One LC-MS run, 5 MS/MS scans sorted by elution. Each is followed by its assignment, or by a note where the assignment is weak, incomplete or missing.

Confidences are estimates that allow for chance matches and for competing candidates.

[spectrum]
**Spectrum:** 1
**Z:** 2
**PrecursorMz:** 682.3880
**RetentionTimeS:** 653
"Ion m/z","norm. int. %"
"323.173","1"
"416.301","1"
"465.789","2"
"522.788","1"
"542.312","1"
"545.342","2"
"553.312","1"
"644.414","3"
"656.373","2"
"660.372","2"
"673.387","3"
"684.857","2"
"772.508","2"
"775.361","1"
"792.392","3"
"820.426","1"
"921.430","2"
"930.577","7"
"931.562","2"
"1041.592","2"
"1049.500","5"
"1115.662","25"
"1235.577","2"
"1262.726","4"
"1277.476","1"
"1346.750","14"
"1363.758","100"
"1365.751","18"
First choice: TFGGGTK[+57.0215]LEIKR [0.35]
Identified fragments: 416.301 (y3), 545.342 (y4), 673.387 (precursor-H2O^2), 1041.592 (y9-NH3), 1115.662 (y10), 1262.726 (y11)

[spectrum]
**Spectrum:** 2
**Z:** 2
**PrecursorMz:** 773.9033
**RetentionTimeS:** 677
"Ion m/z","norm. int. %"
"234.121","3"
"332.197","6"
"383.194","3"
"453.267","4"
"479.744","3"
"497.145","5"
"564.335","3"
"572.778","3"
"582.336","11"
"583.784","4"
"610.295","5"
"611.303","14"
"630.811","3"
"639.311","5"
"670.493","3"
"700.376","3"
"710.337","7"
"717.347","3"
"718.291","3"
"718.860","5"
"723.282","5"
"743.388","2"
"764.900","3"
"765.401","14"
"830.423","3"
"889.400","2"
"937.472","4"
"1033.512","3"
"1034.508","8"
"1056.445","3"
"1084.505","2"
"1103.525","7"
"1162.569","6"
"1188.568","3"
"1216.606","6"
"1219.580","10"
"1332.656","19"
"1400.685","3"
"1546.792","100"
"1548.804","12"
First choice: LTIGEGQQ[+0.9840]HHLGGAK [0.50]; alternatively LTIGEGQ[+0.9840]QHHLGGAK [0.45]
Same sequence; the site is what is uncertain.
Identified fragments, assuming the first: 332.197 (y4), 572.778 (y11-H2O^2), 582.336 (y6), 610.295 (y12^2), 717.347 (y14^2), 764.900 (precursor-H2O^2), 765.401 (precursor-NH3^2), 1033.512 (y10), 1084.505 (b10-H2O), 1162.569 (y11), 1219.580 (y12), 1332.656 (y13), 1400.685 (b14), 1546.792 (precursor)

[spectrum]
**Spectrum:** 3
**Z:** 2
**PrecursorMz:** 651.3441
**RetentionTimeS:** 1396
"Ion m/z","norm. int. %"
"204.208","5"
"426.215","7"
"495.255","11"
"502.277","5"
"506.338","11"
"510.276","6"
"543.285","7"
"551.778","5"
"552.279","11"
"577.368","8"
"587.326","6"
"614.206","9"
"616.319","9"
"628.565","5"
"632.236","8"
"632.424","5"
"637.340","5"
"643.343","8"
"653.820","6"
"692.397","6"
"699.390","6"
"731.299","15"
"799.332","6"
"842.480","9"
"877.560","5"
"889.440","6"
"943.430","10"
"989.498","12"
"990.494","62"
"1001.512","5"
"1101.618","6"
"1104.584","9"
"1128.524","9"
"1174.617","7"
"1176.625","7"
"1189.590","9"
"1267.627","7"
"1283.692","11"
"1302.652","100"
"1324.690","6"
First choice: AGALNS[-18.0106]NDAFVLK [0.80]
Identified fragments: 495.255 (y9^2), 506.338 (y4), 543.285 (y10-NH3^2), 577.368 (y5), 587.326 (y11^2), 692.397 (y6), 943.430 (b10), 989.498 (y9)

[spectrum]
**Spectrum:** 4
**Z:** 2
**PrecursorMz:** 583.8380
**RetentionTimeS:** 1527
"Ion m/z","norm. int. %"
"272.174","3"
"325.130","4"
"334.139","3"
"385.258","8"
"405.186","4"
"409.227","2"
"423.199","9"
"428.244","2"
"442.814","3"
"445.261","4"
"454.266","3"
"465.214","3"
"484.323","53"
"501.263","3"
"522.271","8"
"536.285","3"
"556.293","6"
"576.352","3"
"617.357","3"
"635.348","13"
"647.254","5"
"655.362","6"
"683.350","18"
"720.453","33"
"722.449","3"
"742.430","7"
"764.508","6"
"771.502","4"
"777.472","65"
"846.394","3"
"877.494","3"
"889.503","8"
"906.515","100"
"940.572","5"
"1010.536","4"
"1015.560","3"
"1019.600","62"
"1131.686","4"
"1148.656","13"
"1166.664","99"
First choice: FIEGHVVIPR [0.99]
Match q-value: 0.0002
Cleavage: one end was not made by the enzyme
Identified fragments: 272.174 (y2), 385.258 (y3), 423.199 (int(EGHV)), 484.323 (y4), 683.350 (b6), 720.453 (y6), 777.472 (y7), 877.494 (b8-H2O), 906.515 (y8), 1019.600 (y9), 1166.664 (precursor)

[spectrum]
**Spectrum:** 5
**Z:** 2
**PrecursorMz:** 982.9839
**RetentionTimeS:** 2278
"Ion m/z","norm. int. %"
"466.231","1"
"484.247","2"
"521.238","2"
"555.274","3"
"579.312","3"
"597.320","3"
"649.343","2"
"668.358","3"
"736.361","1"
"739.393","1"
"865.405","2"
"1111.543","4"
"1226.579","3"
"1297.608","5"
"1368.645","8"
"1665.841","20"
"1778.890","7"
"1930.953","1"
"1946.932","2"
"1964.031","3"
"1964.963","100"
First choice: ADLPSLAADFVESKDVC[+57.0215]K [0.99]
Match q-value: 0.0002
Cleavage: one end was not made by the enzyme
Identified fragments: 466.231 (b5-H2O), 484.247 (b5), 521.238 (y4), 555.274 (int(PSLAAD)), 579.312 (b6-H2O), 597.320 (b6), 649.343 (y5), 668.358 (b7), 736.361 (y6), 739.393 (b8), 865.405 (y7), 1111.543 (y9), 1226.579 (y10), 1297.608 (y11), 1368.645 (y12), 1665.841 (y15), 1778.890 (y16), 1964.963 (precursor)

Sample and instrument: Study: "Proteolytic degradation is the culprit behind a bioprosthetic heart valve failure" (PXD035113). organism=Homo sapiens. Leaflet tissue homogenised in T-PER with protease inhibitors, acetone precipitation, urea, DTT/iodoacetamide, trypsin digestion, C18 ZipTip desalting; nanoUHPLC C18 (Bruker Fifteen column), timsTOF Pro DDA-PASEF, positive mode. The protease used was trypsin.